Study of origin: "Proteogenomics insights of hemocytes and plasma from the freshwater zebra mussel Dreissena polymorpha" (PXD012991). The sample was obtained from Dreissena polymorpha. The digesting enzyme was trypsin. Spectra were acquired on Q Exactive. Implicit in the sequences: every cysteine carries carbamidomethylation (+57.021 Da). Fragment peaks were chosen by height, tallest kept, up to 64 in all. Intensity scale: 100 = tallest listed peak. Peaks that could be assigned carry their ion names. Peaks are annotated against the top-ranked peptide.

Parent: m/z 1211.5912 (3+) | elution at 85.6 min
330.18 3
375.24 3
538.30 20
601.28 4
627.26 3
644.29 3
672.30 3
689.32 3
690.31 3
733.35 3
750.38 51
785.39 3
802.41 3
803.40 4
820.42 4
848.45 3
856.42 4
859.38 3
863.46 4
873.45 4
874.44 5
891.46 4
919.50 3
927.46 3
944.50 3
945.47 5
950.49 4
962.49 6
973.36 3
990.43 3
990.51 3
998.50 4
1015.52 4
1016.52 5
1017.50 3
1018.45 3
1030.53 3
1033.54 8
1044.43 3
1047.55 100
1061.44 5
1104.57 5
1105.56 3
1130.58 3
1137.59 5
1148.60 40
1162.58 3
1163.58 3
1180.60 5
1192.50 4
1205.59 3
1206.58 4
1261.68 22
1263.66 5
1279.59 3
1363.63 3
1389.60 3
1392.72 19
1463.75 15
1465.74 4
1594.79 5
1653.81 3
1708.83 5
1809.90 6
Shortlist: no confident match
Precursor neutral mass: 3631.752 Da